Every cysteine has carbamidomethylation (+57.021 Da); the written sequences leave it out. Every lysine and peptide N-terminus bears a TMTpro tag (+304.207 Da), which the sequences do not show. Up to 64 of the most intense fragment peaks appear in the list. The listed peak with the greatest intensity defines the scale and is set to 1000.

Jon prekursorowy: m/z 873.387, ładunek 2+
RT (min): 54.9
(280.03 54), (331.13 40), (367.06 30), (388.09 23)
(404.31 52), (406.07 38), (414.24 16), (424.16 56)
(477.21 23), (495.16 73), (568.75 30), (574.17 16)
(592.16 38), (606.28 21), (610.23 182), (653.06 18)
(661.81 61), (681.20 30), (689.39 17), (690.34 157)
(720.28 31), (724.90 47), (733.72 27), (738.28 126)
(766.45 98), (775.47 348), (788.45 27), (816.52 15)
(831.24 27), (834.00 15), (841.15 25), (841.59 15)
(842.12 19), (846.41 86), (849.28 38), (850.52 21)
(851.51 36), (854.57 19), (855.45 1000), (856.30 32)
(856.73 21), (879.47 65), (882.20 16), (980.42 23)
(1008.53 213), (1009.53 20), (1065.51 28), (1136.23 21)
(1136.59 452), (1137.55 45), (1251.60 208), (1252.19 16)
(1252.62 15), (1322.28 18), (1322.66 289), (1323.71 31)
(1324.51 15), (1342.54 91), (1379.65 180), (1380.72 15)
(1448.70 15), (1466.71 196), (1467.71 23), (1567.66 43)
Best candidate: VSDCIEGADAGSTC (99%)
PTMs: only the fixed ones | Chemical formula: C62[13C]7H113N17[15N]2O29S2 | Calculated mass: 1744.7569 Da | Explained intensity: 56% | Backbone bonds with an ion: 12 of 13 | Protein: Putative integral membrane protein (KY5_4679, A0A291QDX1) | Taxon: Streptomyces formicae | Neutral mass: 1744.759 Da | Order not shown by the fragments: S2-D3
Identified fragments:
y2	280.03
y3	367.06
b1	404.31
y4-H2O	406.07
y4	424.16
y5-H2O	477.21
y5	495.16
y6-H2O	592.16
b3	606.28
y6	610.23
y7	681.20
y8-H2O	720.28
y8	738.28
b4	766.45
y9-H2O	849.28
a5	851.51
b5	879.47
y10	980.42
b6	1008.53
b6 13C	1009.53
b7	1065.51
b8	1136.59
b8 13C	1137.55
b9	1251.60
b10	1322.66
b10 13C	1323.71
y13	1342.54
b11	1379.65
b11 13C	1380.72
b12-H2O	1448.70
b12	1466.71
b12 13C	1467.71
b13	1567.66

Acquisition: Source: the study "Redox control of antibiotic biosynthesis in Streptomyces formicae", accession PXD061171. Organism of origin: Streptomyces formicae. Biomass from SFM agar (5 days, cellophane) lysed in SDS, chloroform/methanol precipitation, trypsin digestion in SDC, TMT16plex labelling, pooled, high-pH reversed-phase fractionation, LC-MS/MS on Orbitrap Eclipse. Protein cleavage by trypsin. For these measurements the instrument was Orbitrap Eclipse and fragmentation was done by CID. Fragments were measured at unit resolution, so match them within 0.5 m/z.